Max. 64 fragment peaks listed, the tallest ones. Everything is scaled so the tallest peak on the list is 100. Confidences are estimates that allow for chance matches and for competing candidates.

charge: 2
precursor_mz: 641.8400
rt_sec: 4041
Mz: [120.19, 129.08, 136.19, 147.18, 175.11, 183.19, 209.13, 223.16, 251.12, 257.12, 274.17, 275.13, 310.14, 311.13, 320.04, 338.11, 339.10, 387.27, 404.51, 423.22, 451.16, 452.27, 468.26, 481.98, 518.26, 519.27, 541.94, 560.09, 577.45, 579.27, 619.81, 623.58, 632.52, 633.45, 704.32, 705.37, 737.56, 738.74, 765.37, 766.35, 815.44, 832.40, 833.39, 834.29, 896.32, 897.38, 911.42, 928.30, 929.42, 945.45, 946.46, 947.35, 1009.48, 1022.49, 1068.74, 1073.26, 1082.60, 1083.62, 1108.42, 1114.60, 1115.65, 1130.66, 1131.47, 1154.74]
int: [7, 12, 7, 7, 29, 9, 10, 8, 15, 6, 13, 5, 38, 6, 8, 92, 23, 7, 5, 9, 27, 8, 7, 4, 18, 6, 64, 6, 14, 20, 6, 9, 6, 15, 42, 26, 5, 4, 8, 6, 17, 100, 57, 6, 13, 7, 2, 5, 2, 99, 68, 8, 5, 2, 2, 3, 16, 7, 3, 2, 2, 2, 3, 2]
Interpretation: [Acetyl]-SAHLQWMIVR
Confidence: confident
Other possibilities: none
Theoretical neutral mass: 1281.6652 Da
Precursor mass error: +0.2 ppm
Intensity explained: 76%
Ion assignments:
y1 175.11
y2 274.17
y3 387.27
y4 518.26
y5 704.32
y6 832.40
y7 945.45
y8 1082.60
y8^2+ 541.94
y9^2+ 577.45
b3 338.11
b4 451.16
b5 579.27
b6 765.37
b7 896.32
b8 1009.48
b9 1108.42
y2-NH3 257.12
y6-NH3 815.44
b3-H2O 320.04
a3 310.14
a4 423.22
b4 M+1 452.27
y4 M+1 519.27
y6 M+1 833.39
b7 M+1 897.38
y7 M+1 946.46
y8 M+1 1083.62

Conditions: The analysed material came from Xenopus laevis. Sample conditions: material: egg extract; extract: biotinylated H3.3 N-terminal tail peptide pull-down, streptavidin beads. Protease used: trypsin. Instrument: Orbitrap Fusion, HCD. The fragment scans are low resolution (about ±0.5 m/z).